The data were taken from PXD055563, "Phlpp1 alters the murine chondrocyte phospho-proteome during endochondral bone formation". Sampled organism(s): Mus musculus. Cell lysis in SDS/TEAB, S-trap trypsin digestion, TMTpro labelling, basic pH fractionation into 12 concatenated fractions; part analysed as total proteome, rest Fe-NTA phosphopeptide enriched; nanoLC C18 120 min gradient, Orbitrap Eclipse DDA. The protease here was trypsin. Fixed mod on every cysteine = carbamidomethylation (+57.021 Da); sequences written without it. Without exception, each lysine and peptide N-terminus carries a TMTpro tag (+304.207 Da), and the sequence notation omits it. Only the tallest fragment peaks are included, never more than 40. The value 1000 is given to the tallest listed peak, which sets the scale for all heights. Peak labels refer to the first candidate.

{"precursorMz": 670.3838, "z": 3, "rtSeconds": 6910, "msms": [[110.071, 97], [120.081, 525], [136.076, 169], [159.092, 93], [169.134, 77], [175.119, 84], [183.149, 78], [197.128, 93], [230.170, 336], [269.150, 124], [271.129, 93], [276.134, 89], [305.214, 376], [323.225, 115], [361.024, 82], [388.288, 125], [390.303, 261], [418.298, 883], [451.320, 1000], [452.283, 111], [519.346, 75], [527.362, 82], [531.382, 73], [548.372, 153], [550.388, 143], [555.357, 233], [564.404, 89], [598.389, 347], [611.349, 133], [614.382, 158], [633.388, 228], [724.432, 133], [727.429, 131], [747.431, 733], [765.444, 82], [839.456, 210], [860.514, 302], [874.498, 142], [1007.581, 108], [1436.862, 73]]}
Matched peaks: {"120.081": "imm F", "276.134": "int(FQ)", "305.214": "cleaved tag", "390.303": "a1", "418.298": "b1", "451.320": "y1", "519.346": "b2", "598.389": "y2", "633.388": "b3", "727.429": "y3", "747.431": "b4", "860.514": "b5", "874.498": "y4", "1007.581": "b6"}
Best candidate: ITNNLFQFEFK (prob. 99%)
Chemical formula: C83[13C]14H147N17[15N]4O24 | Cleavages seen: 10 of 10 | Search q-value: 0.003 | Protein match: Leucine-zipper-like transcriptional regulator 1 (Lztr1, Q9CQ33) | Residues: 248-258 | Taxon: Mus musculus | Neutral mass: 2008.130 Da | Residues the ladder does not order: none